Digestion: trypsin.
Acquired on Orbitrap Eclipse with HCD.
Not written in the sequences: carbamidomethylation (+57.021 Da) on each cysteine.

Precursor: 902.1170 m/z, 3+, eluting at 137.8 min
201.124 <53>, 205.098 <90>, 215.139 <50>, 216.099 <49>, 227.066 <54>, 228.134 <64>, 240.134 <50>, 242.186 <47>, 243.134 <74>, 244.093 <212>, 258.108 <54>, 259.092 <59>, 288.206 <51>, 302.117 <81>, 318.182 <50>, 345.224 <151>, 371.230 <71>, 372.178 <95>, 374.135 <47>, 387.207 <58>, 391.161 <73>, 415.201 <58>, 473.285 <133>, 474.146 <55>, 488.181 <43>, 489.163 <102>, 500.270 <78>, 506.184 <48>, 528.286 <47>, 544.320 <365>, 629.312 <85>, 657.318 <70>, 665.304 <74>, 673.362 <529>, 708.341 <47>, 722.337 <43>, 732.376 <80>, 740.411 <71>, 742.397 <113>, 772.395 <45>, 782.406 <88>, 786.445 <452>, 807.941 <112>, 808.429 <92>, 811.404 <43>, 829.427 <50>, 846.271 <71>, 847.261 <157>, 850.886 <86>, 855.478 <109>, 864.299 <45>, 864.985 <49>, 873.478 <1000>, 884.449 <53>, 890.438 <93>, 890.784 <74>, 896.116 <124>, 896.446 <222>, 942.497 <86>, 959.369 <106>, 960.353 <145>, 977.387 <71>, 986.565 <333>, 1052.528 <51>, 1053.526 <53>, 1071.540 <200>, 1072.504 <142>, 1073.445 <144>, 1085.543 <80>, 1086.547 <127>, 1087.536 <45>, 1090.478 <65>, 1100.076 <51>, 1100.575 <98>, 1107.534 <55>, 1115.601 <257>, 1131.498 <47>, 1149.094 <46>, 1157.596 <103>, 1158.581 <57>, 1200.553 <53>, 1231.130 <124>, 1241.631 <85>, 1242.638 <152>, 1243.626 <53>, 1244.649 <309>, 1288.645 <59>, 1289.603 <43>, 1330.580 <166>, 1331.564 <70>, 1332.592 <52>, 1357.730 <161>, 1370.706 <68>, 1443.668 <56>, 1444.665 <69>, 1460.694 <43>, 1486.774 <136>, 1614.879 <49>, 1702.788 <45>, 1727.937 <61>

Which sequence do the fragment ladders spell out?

The neutral mass of the precursor (m/z 902.1170, 3+) is 2703.329 Da.

y series, read from the C-terminus, starting from water plus a proton (19.018):
y2 288.206: +269.188 = possibly L/I + R
y3 345.224: +57.018 = G
y4 473.285: +128.061 = Q
y5 544.320: +71.035 = A
y6 673.362: +129.042 = E
y7 786.445: +113.083 = L/I
y8 873.478: +87.033 = S
y9 986.565: +113.087 = L/I
y10 1115.601: +129.036 = E
y11 1244.649: +129.048 = E
y12 1357.730: +113.081 = L/I
y13 1486.774: +129.044 = E
y14 1614.879: +128.105 = K
From the last y ion up to MH+: 1089.46 = residues left unassigned

We read the b series from the N-terminus, starting from a proton (1.007):
b2 244.093: +243.086 = possibly D + Q, or E + N, or G + W
b3 391.161: +147.068 = F
b4 506.184: +115.023 = D
b? 864.299: +358.115 = residues left unassigned
b? 977.387: +113.088 = L/I
b? 1090.478: +113.091 = L/I
b? 1460.694: +370.216 = residues left unassigned

These steps get as far as [243.086]FD[358.115]LLKELEELSLEAQG[269.188], leaving the gaps open. L is written for L/I.

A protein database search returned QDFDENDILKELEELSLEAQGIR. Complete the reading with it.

The gap of 243.086 is QD, calculated 243.086.
The gap of 358.115 is END, calculated 358.112.
The gap of 269.188 is IR, calculated 269.185.
Total: 2703.324 Da calculated, 2703.329 Da from the precursor.

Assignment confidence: 0.99
Interpreted peaks: {"int LS": 201.12, "int EL-CO": 215.14, "a2": 216.10, "b2-NH3": 227.07, "int LK": 242.19, "int EL": 243.13, "b2": 244.09, "int EE": 259.09, "y2": 288.21, "y3": 345.22, "int LKE": 371.23, "int ELE": 372.18, "b3-NH3": 374.14, "b3": 391.16, "y4": 473.29, "int DEND": 474.15, "b4-H2O": 488.18, "b4-NH3": 489.16, "int KELE": 500.27, "b4": 506.18, "y5": 544.32, "b11-H2O^2": 665.30, "y6": 673.36, "b12-NH3^2": 722.34, "y7": 786.45, "y14^2": 807.94, "b14-H2O^2": 850.89, "y8-H2O": 855.48, "b7": 864.30, "y8": 873.48, "prec-H2O^3": 896.12, "prec-NH3^3": 896.45, "b8-H2O": 959.37, "b8-NH3": 960.35, "b8": 977.39, "y9": 986.57, "b18-NH3^2": 1072.50, "b9-NH3": 1073.45, "b9": 1090.48, "y19^2": 1100.08, "y19^2 M+1": 1100.58, "b19-H2O^2": 1107.53, "y10": 1115.60, "y20-NH3^2": 1149.09, "y20^2": 1157.60, "b10-H2O": 1200.55, "y21^2": 1231.13, "y11": 1244.65, "y22^2": 1288.65, "b11-NH3": 1330.58, "y12": 1357.73, "b12-NH3": 1443.67, "b12-NH3 M+1": 1444.67, "b12": 1460.69, "y13": 1486.77, "y14": 1614.88, "y15": 1727.94}